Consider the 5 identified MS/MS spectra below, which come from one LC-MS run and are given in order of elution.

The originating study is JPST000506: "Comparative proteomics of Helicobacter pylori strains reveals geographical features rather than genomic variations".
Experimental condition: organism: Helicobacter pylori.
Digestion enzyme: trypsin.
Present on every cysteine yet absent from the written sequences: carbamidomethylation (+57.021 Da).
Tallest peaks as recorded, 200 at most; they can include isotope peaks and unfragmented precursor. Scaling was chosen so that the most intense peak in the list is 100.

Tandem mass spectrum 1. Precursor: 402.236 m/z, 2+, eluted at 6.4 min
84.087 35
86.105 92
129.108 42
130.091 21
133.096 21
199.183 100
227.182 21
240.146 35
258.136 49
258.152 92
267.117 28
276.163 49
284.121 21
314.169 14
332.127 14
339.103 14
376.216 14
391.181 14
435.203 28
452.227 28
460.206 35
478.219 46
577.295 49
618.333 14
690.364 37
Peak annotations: [(199.183, "a2"), (258.152, "y2-H2O"), (577.295, "y5"), (276.163, "y2"), (478.219, "y4"), (129.108, "y1-H2O"), (690.364, "y6"), (460.206, "y4-H2O"), (130.091, "y1-NH3"), (227.182, "b2"), (391.181, "y3")]
First choice: LLVSDEK [99%]
Mods: none
Calculated monoisotopic mass: 802.4436 Da

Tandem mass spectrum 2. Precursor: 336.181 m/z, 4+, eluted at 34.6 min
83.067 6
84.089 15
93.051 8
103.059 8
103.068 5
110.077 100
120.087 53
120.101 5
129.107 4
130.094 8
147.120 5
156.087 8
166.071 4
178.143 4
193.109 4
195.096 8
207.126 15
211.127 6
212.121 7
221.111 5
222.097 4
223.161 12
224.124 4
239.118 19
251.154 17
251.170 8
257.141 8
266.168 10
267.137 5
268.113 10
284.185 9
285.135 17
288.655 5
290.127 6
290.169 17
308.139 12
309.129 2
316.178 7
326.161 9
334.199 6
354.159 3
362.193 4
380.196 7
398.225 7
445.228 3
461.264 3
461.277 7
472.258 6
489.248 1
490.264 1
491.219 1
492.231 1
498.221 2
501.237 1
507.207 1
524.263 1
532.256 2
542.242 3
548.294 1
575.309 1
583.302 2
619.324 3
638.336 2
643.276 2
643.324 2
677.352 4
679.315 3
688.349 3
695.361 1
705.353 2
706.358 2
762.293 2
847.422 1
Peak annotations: [(285.135, "b2"), (266.168, "y2-H2O"), (284.185, "y2"), (257.141, "a2"), (380.196, "b3-H2O"), (398.225, "b3"), (472.258, "y4"), (267.137, "y2-NH3"), (147.120, "y1"), (193.109, "y3^2"), (362.193, "b6^2"), (619.324, "y5"), (688.349, "y6-H2O"), (705.353, "b6-H2O"), (706.358, "y6")]
First choice: FHLTHSFSTHK [90%]
Mods: none
Calculated monoisotopic mass: 1340.6626 Da

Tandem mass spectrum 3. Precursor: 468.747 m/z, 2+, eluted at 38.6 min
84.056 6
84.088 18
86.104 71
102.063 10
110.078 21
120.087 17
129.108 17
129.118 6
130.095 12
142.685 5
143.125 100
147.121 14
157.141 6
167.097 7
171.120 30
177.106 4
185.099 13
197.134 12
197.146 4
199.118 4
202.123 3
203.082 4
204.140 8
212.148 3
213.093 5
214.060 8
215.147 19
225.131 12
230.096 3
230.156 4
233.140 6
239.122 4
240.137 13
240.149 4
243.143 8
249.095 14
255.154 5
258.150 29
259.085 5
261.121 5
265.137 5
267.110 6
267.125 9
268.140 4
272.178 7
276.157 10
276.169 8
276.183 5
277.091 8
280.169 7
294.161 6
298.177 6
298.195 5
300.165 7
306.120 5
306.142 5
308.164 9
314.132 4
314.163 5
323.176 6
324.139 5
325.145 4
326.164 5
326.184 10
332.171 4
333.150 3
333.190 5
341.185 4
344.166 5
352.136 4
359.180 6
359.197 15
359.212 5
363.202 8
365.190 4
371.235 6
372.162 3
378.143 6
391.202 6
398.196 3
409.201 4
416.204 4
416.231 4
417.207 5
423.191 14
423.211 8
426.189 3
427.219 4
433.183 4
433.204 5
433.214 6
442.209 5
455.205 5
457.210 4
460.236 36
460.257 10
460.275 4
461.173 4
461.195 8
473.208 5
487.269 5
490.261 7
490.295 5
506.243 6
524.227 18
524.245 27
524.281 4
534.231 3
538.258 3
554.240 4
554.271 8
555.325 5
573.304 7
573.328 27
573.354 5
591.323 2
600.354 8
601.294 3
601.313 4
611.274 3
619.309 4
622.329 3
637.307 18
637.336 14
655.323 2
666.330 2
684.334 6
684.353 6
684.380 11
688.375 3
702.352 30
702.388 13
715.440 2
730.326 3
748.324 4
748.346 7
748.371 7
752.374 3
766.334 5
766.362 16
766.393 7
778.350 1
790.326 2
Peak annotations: [(460.236, "parent-NH3^2"), (171.120, "b2"), (258.150, "y2-H2O"), (573.328, "y5-CH4SO"), (524.245, "y4"), (766.362, "y6"), (359.197, "y3-CH4SO"), (423.191, "y3"), (637.336, "y5"), (276.157, "y2"), (300.165, "b3"), (748.346, "y6-H2O"), (506.243, "y4-H2O"), (619.309, "y5-H2O")]
First choice: GLELTM(+15.99)EK [99%]
Mods: oxidation on M6
Calculated monoisotopic mass: 935.4634 Da

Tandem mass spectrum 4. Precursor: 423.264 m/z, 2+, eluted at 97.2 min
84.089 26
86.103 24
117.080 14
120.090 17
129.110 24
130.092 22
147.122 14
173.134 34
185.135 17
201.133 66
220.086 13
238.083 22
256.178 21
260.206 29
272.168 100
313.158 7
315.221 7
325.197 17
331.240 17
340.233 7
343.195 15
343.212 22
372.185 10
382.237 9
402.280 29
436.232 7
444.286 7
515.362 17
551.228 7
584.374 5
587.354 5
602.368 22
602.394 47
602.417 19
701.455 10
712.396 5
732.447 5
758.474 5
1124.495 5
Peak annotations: [(173.134, "a2"), (260.206, "y2"), (331.240, "y3"), (758.474, "y7")]
First choice: SISNLALK [85%]
Mods: none
Calculated monoisotopic mass: 844.5018 Da

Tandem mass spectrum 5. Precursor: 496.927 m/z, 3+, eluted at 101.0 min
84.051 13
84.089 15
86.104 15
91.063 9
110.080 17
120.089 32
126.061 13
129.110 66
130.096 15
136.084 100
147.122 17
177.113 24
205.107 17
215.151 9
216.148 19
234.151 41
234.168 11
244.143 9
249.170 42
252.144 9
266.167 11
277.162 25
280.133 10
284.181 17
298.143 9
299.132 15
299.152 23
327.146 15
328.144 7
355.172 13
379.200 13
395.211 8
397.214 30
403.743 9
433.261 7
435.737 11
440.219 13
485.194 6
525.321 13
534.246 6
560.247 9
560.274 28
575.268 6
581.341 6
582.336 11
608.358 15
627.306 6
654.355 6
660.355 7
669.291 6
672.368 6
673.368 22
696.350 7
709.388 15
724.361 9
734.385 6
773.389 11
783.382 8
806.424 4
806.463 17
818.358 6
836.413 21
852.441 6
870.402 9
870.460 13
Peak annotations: [(806.463, "y8-CH4SO"), (284.181, "y2"), (608.358, "y6-CH4SO"), (355.172, "b4-H2O"), (525.321, "y5"), (870.460, "y8"), (266.167, "y2-H2O"), (435.737, "y8^2"), (773.389, "y7"), (298.143, "b3-H2O"), (852.441, "y8-H2O"), (672.368, "y6")]
First choice: ESVGFVPTM(+15.99)GALHK [90%]
Mods: oxidation on M9
Calculated monoisotopic mass: 1487.7443 Da